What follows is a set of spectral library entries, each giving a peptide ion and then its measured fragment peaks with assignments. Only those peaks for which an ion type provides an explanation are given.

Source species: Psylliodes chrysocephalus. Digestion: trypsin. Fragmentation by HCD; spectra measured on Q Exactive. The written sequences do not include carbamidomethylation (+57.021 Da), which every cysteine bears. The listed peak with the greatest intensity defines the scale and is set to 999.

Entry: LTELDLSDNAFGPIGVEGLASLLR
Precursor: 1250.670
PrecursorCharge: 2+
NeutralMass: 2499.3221
peakList:
  - [175.12, 168, "y1"]
  - [215.14, 88, "b2"]
  - [288.20, 102, "y2"]
  - [326.17, 144, "b3-H2O"]
  - [344.18, 159, "b3"]
  - [358.16, 65, "ELD internal"]
  - [401.29, 63, "y3"]
  - [459.21, 95, "TELD internal"]
  - [488.32, 165, "y4"]
  - [554.28, 173, "b5-H2O"]
  - [559.36, 171, "y5"]
  - [572.29, 247, "b5"]
  - [657.38, 52, "a6"]
  - [667.36, 72, "b6-H2O"]
  - [685.37, 76, "b6"]
  - [729.46, 217, "y7"]
  - [858.51, 265, "y8"]
  - [957.57, 65, "y9"]
  - [1001.47, 56, "b9"]
  - [1014.60, 493, "y10"]
  - [1054.50, 60, "b10-H2O"]
  - [1055.49, 57, "b10-NH3"]
  - [1072.51, 175, "b10"]
  - [1202.57, 52, "b11-NH3"]
  - [1224.73, 469, "y12"]
  - [1281.75, 999, "y13"]
  - [1428.82, 625, "y14"]
  - [1499.86, 228, "y15"]
  - [1613.90, 160, "y16"]
  - [1728.93, 176, "y17"]
  - [1815.97, 295, "y18"]
  - [2044.05, 79, "y20"]
Certainty: firm, 99%

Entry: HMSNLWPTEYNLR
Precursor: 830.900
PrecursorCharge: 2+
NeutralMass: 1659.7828
peakList:
  - [136.07, 50, "immonium Y"]
  - [175.12, 177, "y1"]
  - [200.14, 178, "NL-CO internal"]
  - [228.13, 354, "NL internal"]
  - [241.11, 136, "a2"]
  - [269.11, 809, "b2"]
  - [356.14, 70, "b3"]
  - [452.17, 49, "b4-H2O"]
  - [470.18, 109, "b4"]
  - [555.27, 128, "a5"]
  - [583.27, 294, "b5"]
  - [741.35, 143, "a6"]
  - [769.35, 268, "b6"]
  - [795.39, 40, "y6"]
  - [821.89, 188, "precursor-H2O²⁺"]
  - [822.39, 267, "precursor-NH3²⁺"]
  - [892.45, 999, "y7"]
  - [1078.53, 409, "y8"]
  - [1191.62, 100, "y9"]
  - [1305.65, 115, "y10"]
  - [1375.65, 57, "y11-NH3"]
  - [1392.69, 577, "y11"]
  - [1523.73, 159, "y12"]
Certainty: firm, 99%

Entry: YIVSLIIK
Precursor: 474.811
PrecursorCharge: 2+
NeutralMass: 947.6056
peakList:
  - [72.08, 170, "immonium V"]
  - [84.08, 218, "immonium K-NH3"]
  - [86.10, 726, "immonium L/I"]
  - [129.10, 230, "y1-H2O"]
  - [130.09, 177, "y1-NH3"]
  - [136.08, 882, "immonium Y"]
  - [147.11, 233, "y1"]
  - [183.11, 78, "SL-H2O internal"]
  - [199.18, 81, "LI-CO internal"]
  - [201.12, 187, "SL internal"]
  - [227.18, 44, "LI internal"]
  - [249.16, 999, "a2"]
  - [260.20, 169, "y2"]
  - [277.15, 224, "b2"]
  - [282.18, 109, "IVS-H2O internal"]
  - [300.19, 100, "IVS internal"]
  - [314.21, 57, "SLI internal"]
  - [373.28, 53, "y3"]
  - [376.22, 698, "b3"]
  - [413.28, 130, "IVSL internal"]
  - [573.40, 122, "y5"]
  - [672.47, 510, "y6"]
  - [785.55, 54, "y7"]
Certainty: firm, 99%

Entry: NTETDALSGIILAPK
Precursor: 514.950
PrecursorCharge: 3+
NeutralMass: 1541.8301
peakList:
  - [129.10, 694, "y1-H2O"]
  - [130.09, 194, "y1-NH3"]
  - [147.11, 376, "y1"]
  - [188.10, 171, "a2"]
  - [216.10, 302, "b2"]
  - [226.15, 143, "y2-H2O"]
  - [244.17, 999, "y2"]
  - [258.14, 236, "LSG internal"]
  - [284.20, 453, "GII internal"]
  - [315.20, 425, "y3"]
  - [397.28, 132, "GIIL internal"]
  - [428.29, 410, "y4"]
  - [541.37, 578, "y5"]
  - [561.21, 133, "b5"]
  - [614.24, 368, "b6-H2O"]
  - [615.23, 199, "b6-NH3"]
  - [632.25, 265, "b6"]
  - [711.48, 387, "y7"]
  - [798.51, 505, "y8"]
Certainty: firm, 99%

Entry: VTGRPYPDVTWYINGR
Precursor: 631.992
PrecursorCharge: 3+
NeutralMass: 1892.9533
peakList:
  - [136.08, 354, "immonium Y"]
  - [159.09, 688, "immonium W"]
  - [173.13, 130, "a2"]
  - [175.12, 257, "y1"]
  - [201.12, 160, "b2"]
  - [213.09, 121, "PD internal"]
  - [228.13, 89, "IN internal"]
  - [260.14, 115, "TW-CO internal"]
  - [288.13, 114, "TW internal"]
  - [346.18, 227, "y3"]
  - [396.19, 135, "y6-NH3²⁺"]
  - [459.27, 561, "y4"]
  - [622.33, 999, "y5"]
  - [674.36, 161, "b6"]
  - [808.41, 523, "y6"]
  - [847.43, 107, "y14²⁺"]
  - [886.44, 603, "b8"]
  - [897.95, 98, "y15²⁺"]
  - [909.46, 306, "y7"]
  - [985.51, 177, "b9"]
  - [1068.55, 175, "b10-H2O"]
  - [1086.56, 241, "b10"]
Certainty: firm, 99%

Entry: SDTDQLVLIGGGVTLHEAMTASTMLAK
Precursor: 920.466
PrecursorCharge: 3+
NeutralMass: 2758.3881
peakList:
  - [203.07, 108, "b2"]
  - [213.16, 94, "LV internal"]
  - [217.08, 64, "DT internal"]
  - [218.15, 133, "y2"]
  - [242.15, 286, "QL internal"]
  - [244.09, 70, "DQ internal"]
  - [304.12, 79, "b3"]
  - [331.23, 89, "y3"]
  - [345.14, 128, "TDQ internal"]
  - [357.17, 87, "DQL internal"]
  - [401.13, 81, "b4-H2O"]
  - [419.14, 99, "b4"]
  - [458.22, 80, "TDQL internal"]
  - [529.19, 98, "b5-H2O"]
  - [547.20, 169, "b5"]
  - [632.29, 74, "a6"]
  - [642.27, 144, "b6-H2O"]
  - [643.26, 83, "b6-NH3"]
  - [645.81, 110, "y12²⁺"]
  - [650.35, 67, "y6"]
  - [660.28, 337, "b6"]
  - [741.34, 108, "b7-H2O"]
  - [742.33, 78, "b7-NH3"]
  - [752.88, 107, "y14²⁺"]
  - [759.35, 207, "b7"]
  - [822.43, 107, "y8"]
  - [830.92, 74, "y16²⁺"]
  - [854.43, 71, "b8-H2O"]
  - [859.44, 190, "y17²⁺"]
  - [872.44, 153, "b8"]
  - [887.95, 999, "y18²⁺"]
  - [944.49, 566, "y19²⁺"]
  - [953.47, 84, "y9"]
  - [1001.03, 807, "y20²⁺"]
  - [1024.52, 152, "y10"]
  - [1025.51, 62, "b10-NH3"]
  - [1050.56, 609, "y21²⁺"]
  - [1081.56, 67, "b11-H2O"]
  - [1107.11, 172, "y22²⁺"]
  - [1153.56, 177, "y11"]
  - [1290.62, 270, "y12"]
  - [1403.71, 63, "y13"]
  - [1504.75, 102, "y14"]
  - [1774.88, 59, "y18"]
Certainty: firm, 99%